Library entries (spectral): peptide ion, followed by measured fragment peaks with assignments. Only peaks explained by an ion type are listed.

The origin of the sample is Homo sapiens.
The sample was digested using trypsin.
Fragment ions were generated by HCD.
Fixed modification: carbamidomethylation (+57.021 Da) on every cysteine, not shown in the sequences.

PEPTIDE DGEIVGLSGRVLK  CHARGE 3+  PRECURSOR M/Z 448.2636
(102.056, 48) <Imm-E>,
(129.103, 26) <y1-H2O>,
(130.087, 26) <y1-NH3>,
(143.118, 48) <internal-GL-CO>,
(145.061, 43) <a2>,
(147.113, 35) <y1>,
(157.098, 12) <internal-VG>,
(171.113, 13) <internal-GL>,
(173.056, 68) <b2>,
(185.166, 74) <internal-IV-CO>,
(187.072, 19) <internal-GE>,
(213.161, 23) <internal-IV>,
(215.140, 20) <internal-EI-CO>,
(243.135, 13) <internal-EI>,
(270.182, 16) <internal-IVG>,
(274.104, 11) <a3>,
(284.089, 20) <b3-H2O>,
(302.099, 74) <b3>,
(330.215, 16) <y6(2+)>,
(386.757, 21) <y7(2+)>,
(415.268, 76) <y8(2+)>,
(464.802, 65) <y9(2+)>,
(521.345, 17) <y10(2+)>,
(572.390, 21) <y5>,
(642.401, 9) <y6-NH3>,
(659.422, 91) <y6>,
(772.506, 15) <y7>,
(829.528, 100) <y8>,
(928.598, 15) <y9>
Confidence in the match: 99%

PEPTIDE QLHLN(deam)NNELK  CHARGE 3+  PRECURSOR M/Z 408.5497
(110.071, 33) <Imm-H>,
(129.102, 56) <y1-H2O>,
(130.086, 47) <y1-NH3>,
(147.112, 100) <y1>,
(224.139, 12) <b2-H2O>,
(260.197, 43) <y2>,
(295.158, 15) <b5-H2O(2+)>,
(361.197, 31) <b3-H2O>,
(362.180, 87) <b3-NH3>,
(371.227, 35) <y3-H2O>,
(389.237, 27) <y3>,
(402.547, 13) <prec-H2O(3+)>,
(402.881, 23) <prec-NH3(3+)>,
(475.268, 32) <b4-NH3>,
(503.285, 28) <y4>,
(589.311, 29) <b5-H2O>,
(617.325, 28) <y5>,
(704.338, 11) <b6-NH3>,
(732.354, 30) <y6>,
(845.438, 13) <y7>,
(947.440, 11) <b8-NH3>
Confidence in the match: 95%